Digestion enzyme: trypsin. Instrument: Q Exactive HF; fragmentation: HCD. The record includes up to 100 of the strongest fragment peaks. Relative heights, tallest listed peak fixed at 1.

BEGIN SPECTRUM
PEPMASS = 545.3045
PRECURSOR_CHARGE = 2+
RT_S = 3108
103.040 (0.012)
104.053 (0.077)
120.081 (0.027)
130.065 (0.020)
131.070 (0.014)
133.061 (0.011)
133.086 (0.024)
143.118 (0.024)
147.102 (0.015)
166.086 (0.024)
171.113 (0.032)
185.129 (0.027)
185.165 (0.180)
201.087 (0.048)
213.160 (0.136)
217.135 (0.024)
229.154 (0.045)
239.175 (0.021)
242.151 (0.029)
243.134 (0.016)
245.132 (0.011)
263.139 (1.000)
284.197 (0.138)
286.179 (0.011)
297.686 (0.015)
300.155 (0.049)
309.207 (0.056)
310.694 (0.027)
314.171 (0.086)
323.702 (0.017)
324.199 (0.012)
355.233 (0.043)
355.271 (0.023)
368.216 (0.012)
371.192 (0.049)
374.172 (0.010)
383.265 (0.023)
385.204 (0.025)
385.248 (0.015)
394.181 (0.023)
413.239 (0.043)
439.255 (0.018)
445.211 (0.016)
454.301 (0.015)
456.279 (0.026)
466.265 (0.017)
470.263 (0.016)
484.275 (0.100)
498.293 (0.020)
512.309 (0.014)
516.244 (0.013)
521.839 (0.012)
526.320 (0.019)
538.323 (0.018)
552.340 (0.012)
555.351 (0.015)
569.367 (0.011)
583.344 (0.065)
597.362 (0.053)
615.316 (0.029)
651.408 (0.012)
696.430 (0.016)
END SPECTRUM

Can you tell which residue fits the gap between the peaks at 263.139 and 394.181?
The spacing comes out at 131.042. That corresponds to methionine (M), residue mass 131.040.

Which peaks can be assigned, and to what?
y1 (166.086); y2 (263.139); y3 (394.181); b2 (213.160); b3 (284.197); b4 (383.265); b5 (454.301); b6 (583.344); b7 (696.430); a2 (185.165); a4 (355.271); a6 (555.351); AV-CO internal (143.118); AV internal (171.113); LA internal (185.129); AE internal (201.087); LM-CO internal (217.135); AVA internal (242.151); EL internal (243.134); LM internal (245.132); VAE internal (300.155); AEL internal (314.171); LAVA internal (355.233); AVAE internal (371.192); ELM internal (374.172); VAEL internal (413.239); AELM internal (445.211); immonium M (104.053); immonium F (120.081)

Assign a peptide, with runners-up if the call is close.
#1 VLAVAELMPF, probability 99%

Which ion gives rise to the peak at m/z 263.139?
Peak m/z 263.139 -> y2: the last 2 residues (PF), charge 1+.

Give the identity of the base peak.
m/z 263.139: y2, the last 2 residues (PF), charge 1+.